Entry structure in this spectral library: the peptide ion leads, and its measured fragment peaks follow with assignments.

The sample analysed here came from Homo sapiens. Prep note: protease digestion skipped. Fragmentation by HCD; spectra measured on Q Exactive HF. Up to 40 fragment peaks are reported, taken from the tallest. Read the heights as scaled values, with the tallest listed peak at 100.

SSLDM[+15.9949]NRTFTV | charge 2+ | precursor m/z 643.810
101.0714 (11)
102.0555 (15)
110.0718 (23)
115.0870 (8)
118.0866 (22) <y1>
120.0812 (57) <imm(F)>
129.0662 (11)
129.1026 (100)
132.1022 (11)
136.0759 (20)
147.0768 (18) <a2>
147.1129 (9)
169.0975 (7)
173.0923 (8)
173.1286 (23)
175.0716 (29) <b2>
183.1493 (7)
186.1240 (7)
201.0871 (10)
201.1237 (21) <y2-18>
215.1392 (10)
219.1344 (59) <y2>
221.1286 (9) <int(TF-28)>
229.1188 (11) <int(LD)>
243.1343 (11)
249.1239 (11) <int(TF)>
270.1456 (27) <b3-18>
302.1684 (13)
403.1828 (7) <b4>
501.2755 (7)
520.7448 (8)
600.2710 (7)
623.3503 (8) <y5>
737.3942 (12) <y6>
820.4374 (7) <y7-64>
884.4322 (18) <y7>
935.4590 (15) <y8-64>
999.4572 (18) <y8>
1068.4802 (9) <b9>
1112.5371 (8) <y9>
Confidence in the match: 99%